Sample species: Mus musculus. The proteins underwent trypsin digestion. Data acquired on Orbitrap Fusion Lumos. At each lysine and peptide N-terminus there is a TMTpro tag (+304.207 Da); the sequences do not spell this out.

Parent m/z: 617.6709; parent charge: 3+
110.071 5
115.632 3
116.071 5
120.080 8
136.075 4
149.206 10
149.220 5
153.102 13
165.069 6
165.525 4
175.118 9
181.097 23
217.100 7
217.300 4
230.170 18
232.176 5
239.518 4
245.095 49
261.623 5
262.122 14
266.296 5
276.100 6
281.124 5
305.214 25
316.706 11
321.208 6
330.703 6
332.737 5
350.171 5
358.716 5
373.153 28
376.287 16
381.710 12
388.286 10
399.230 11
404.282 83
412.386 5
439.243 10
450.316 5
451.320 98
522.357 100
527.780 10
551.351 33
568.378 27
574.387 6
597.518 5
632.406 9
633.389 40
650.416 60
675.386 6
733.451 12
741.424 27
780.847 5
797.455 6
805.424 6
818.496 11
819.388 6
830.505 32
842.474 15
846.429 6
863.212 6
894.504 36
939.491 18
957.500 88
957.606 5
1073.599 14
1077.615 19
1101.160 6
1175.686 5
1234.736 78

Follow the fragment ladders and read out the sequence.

Charge 3+ and m/z 617.6709 put the neutral mass of the precursor at 1849.991 Da.

The y ions, taken from the C-terminus, build up from water plus a proton (19.018):
y1 451.320: +432.302 = K(+304.21)
y2 522.357: +71.037 = A
y3 650.416: +128.059 = Q
y4 797.455: +147.039 = M(+15.99)
y5 894.504: +97.049 = P
Difference between MH+ and the last y ion: 956.49 = a stretch of undetermined residues

Starting from a proton (1.007), the b series reads from the N-terminus:
b1 404.282: +403.275 = V with the terminal +304.21
b2 551.351: +147.069 = F
b3 741.424: +190.073 = W(+3.99)
b4 842.474: +101.050 = T
b5 957.500: +115.026 = D

Record: peptide VFW[+3.9949]TDPM[+15.9949]QAK, matched; mass 1849.989 Da, calculated.

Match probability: 90%
Peaks accounted for: 522.357 (y2); 451.320 (y1); 957.500 (b5); 404.282 (b1); 650.416 (y3); 245.095 (internal-PM[+15.9949]); 633.389 (y3-NH3); 894.504 (y5); 551.351 (b2); 830.505 (y5-CH4SO); 373.153 (internal-PM[+15.9949]Q); 741.424 (b3); 305.214 (cleaved tag); 939.491 (b5-H2O); 376.287 (a1); 842.474 (b4); 733.451 (y4-CH4SO); 399.230 (y4++); 439.243 (y5-NH3++); 632.406 (y3-H2O); 120.080 (immonium F); 217.100 (internal-PM[+15.9949]-CO); 797.455 (y4); 276.100 (internal-M[+15.9949]Q)